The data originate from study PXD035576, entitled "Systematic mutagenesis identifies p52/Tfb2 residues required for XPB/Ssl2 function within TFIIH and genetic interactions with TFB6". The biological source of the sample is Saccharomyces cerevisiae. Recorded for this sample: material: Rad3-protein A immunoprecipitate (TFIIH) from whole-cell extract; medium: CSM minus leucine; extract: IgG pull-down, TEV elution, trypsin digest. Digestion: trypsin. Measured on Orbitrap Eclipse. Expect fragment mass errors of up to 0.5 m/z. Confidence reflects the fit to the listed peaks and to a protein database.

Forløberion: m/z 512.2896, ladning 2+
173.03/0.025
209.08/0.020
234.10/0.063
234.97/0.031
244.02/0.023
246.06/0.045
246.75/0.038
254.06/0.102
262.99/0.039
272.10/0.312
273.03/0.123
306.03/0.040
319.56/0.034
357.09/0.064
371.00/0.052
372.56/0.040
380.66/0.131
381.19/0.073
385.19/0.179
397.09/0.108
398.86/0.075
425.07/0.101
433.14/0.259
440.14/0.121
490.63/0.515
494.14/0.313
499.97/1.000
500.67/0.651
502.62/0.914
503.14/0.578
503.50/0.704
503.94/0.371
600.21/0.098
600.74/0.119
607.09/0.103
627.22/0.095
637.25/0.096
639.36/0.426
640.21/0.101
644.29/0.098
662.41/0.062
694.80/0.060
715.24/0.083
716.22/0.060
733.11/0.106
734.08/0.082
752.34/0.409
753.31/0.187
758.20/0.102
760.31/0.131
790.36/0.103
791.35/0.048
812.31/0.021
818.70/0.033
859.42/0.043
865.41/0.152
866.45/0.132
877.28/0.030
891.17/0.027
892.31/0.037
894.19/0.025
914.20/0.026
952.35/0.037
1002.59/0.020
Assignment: ASILELYSK [99%]
Modified residues: none | Molecular formula: C47H78N10O15 | Explained intensity: 32% | Backbone bonds with an ion: 7 of 8 | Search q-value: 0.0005 | Neutral mass: 1022.565 Da
Matched peaks:
y2	234.10
a3	244.02
b3-H2O	254.06
b3	272.10
b4	385.19
y3	397.09
y7^2	433.14
p-H2O^2	503.14
b6	627.22
y5	639.36
y5 13C	640.21
y6	752.34
y6 13C	753.31
b7	790.36
b7 13C	791.35
b8-H2O	859.42
y7	865.41
b8	877.28
y8	952.35